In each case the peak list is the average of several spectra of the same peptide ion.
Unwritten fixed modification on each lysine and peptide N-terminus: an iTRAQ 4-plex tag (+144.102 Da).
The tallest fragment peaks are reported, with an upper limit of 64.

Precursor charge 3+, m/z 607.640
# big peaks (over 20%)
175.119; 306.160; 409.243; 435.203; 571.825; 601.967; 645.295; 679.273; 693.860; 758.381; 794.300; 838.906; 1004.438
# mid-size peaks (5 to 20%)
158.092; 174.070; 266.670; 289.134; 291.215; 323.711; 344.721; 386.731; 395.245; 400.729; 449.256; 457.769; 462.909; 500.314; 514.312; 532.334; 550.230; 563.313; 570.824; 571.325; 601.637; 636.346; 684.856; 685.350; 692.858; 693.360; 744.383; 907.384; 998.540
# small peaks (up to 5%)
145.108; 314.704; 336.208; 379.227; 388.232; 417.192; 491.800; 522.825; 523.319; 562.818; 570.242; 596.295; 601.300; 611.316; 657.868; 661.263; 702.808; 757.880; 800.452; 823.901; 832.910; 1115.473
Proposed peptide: KDREPIDEDEMR
ID confidence: 99%
Alternative assignments: none
Mods: only the fixed ones | Molecular formula: C69[13C]6H125N21[15N]2O27S | Calculated monoisotopic mass: 1819.8978 Da | Explained intensity: 79% | Backbone bonds with an ion: 11 of 11 | Taxon: Plasmodium falciparum
Assigned peaks: b7++ (571.825); b9++ (693.860); y2 (306.160); b10++ (758.381); y5 (679.273); y3 (435.203); precursor-NH3+++ (601.967); y1 (175.119); b4++ (409.243); y10++ (645.295); y6 (794.300); y8 (1004.438); precursor-H2O+++ (601.637); b2 (532.334); b3++ (344.721); b6++ (514.312); b5-NH3++ (449.256); b8++ (636.346); y1-NH3 (158.092); y4 (550.230); b4-NH3++ (400.729); y2-NH3 (289.134); b2++ (266.670); b7-NH3++ (563.313); b5++ (457.769); b9-NH3++ (685.350); b9-H2O++ (684.856); y7 (907.384); y5-H2O (661.263); y11++ (702.808); b11++ (823.901); y3-H2O (417.192); b3-NH3++ (336.208); y9-H2O (1115.473); b4-NH3 (800.452); whole tag (145.108); b7-H2O++ (562.818); PIDED internal (570.242)

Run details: The biological source of the sample is Plasmodium falciparum. The fragmentation method was HCD.